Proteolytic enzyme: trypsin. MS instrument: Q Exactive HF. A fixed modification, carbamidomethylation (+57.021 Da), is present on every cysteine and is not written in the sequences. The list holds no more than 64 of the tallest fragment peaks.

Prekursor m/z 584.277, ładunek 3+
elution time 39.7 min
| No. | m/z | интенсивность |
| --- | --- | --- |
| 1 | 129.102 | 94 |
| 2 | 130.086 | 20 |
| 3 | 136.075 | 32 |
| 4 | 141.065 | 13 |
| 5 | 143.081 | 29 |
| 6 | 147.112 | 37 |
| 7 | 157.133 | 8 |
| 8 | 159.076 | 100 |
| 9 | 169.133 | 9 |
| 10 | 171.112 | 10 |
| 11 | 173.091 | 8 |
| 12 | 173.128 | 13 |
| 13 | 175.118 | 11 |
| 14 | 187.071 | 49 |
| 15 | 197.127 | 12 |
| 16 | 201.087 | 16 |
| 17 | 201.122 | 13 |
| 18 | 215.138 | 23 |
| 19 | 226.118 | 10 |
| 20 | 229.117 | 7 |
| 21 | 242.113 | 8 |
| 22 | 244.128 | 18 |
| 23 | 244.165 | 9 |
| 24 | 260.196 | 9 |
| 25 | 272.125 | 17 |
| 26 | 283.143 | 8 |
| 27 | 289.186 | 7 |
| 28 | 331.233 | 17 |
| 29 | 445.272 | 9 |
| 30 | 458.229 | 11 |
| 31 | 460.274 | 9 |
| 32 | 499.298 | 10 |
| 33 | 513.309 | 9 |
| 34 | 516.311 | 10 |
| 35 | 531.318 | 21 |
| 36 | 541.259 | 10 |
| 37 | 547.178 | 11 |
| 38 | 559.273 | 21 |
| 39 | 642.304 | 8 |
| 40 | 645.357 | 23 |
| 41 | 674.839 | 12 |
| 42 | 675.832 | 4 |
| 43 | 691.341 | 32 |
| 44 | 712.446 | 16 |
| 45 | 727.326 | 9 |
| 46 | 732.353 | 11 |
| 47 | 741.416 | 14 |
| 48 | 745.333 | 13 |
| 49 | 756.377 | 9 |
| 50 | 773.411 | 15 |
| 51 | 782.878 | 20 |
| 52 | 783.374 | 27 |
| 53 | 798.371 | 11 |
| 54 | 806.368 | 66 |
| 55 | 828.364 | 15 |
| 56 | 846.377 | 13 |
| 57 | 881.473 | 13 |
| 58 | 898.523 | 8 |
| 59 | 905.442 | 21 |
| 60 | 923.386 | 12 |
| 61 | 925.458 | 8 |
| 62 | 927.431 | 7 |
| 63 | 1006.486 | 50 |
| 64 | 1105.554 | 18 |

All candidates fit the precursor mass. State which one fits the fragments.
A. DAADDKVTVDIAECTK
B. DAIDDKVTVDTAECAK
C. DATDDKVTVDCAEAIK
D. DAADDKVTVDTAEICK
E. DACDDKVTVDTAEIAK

Candidate C: DATDDKVTVDCAEAIK. How many b and y ions match? 4 for A, 3 for B, 16 for C, 4 for D and 7 for E.

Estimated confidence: very high, 99%
Peak annotations: y1-H2O+ 129.102 | y1-NH3+ 130.086 | y1+ 147.112 | a2+ 159.076 | int AT 173.091 | int VT-CO 173.128 | b2+ 187.071 | int AE 201.087 | int VT 201.122 | int DK 244.128 | y2+ 260.196 | int AEA 272.125 | y3+ 331.233 | y4+ 460.274 | y5+ 531.318 | y12++ 674.839 | y6+ 691.341 | b7-H2O+ 727.326 | y13++ 732.353 | b7+ 745.333 | y14++ 782.878 | y14++ isotope 783.374 | y7+ 806.368 | b8-H2O+ 828.364 | b8+ 846.377 | y8+ 905.442 | b9-H2O+ 927.431 | y9+ 1006.486 | y10+ 1105.554